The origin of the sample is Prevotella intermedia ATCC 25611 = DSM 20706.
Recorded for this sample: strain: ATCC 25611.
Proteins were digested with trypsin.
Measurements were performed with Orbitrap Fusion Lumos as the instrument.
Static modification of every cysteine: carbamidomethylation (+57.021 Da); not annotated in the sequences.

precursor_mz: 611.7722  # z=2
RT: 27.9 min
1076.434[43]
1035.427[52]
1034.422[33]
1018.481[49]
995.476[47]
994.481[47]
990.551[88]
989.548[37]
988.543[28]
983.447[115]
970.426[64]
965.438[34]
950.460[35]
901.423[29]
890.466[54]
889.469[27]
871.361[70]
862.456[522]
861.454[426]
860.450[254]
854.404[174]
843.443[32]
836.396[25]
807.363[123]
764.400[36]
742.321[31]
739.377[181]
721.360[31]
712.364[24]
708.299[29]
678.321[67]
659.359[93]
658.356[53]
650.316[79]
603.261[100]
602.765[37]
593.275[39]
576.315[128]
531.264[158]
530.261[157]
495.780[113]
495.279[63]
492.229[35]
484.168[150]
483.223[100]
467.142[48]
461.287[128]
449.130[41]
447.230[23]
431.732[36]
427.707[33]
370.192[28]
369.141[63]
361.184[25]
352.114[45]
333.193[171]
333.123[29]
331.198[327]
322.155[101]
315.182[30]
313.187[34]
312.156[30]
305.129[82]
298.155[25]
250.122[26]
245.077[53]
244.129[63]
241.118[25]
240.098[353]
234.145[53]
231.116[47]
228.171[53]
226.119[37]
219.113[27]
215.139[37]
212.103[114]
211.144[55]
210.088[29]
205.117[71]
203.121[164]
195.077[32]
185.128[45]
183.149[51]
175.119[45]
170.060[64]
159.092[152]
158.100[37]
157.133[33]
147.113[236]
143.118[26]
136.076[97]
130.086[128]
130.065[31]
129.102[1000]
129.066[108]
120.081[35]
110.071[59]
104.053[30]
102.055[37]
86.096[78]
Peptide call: [-17.0265]-QQEDYDKWK
Estimated confidence: 99%
Competing matches: -
Modifications: cyclisation to pyroglutamate on the N-terminus | Mass error: -0.3 ppm | Intensity explained: 43% | Bond coverage: 7 of 8 | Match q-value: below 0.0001 | Stretches of unproven order: Q1-Q2
Ions assigned:
imm. E	102.06
y1-H2O	129.10
y1-NH3	130.09
imm. Y	136.08
y1	147.11
imm. W	159.09
a2	212.10
b2	240.10
y2-H2O	315.18
y2	333.19
b3-NH3	352.11
y5-H2O^2	361.18
b3	369.14
y5^2	370.19
y6^2	427.71
y3	461.29
b4-NH3	467.14
y7-H2O^2	483.22
b4	484.17
y7^2	492.23
y4	576.32
internal YDKW	593.28
p-H2O^2	602.77
p-NH3^2	603.26
y5	739.38
y6-H2O	836.40
y6	854.40
y7-H2O	965.44
y7	983.45
b8	1076.43